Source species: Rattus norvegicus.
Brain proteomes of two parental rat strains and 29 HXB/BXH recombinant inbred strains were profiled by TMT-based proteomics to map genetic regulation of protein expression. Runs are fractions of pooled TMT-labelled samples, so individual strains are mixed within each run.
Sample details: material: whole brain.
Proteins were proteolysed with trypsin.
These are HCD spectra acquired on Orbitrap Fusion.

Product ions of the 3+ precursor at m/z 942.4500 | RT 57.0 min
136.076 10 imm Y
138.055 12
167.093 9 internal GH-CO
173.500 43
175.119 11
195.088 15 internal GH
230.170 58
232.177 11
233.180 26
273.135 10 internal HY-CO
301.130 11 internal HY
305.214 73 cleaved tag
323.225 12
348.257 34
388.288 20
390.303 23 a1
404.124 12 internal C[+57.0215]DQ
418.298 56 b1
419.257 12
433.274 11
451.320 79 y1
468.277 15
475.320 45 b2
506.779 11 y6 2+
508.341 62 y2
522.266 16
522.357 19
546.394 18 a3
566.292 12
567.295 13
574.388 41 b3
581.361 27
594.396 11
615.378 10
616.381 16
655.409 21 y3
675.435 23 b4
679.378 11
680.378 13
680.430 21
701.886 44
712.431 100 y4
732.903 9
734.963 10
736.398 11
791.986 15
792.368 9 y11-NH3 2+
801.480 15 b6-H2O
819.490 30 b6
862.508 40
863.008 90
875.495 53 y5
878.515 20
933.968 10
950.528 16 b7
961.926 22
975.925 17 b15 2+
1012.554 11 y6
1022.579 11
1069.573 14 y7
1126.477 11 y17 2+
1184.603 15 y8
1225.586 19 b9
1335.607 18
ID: [+304.2071]-LGVTGSMC[+57.0215]DQC[+57.0215]QDGHYGFGK[+304.2071]
Certainty: very high, 99%
Modifications: a TMTpro tag on the N-terminus, carbamidomethylation on C8, carbamidomethylation on C11 and a TMTpro tag on K20
Elemental formula: C107[13C]14H187N29[15N]4O38S3
Monoisotopic mass: 2824.3228 Da
Precursor mass error: +1.9 ppm
Matched intensity: 53%
Bonds covered: 15 of 19
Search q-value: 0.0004
Organism: Rattus norvegicus
Observed mass: 2824.328 Da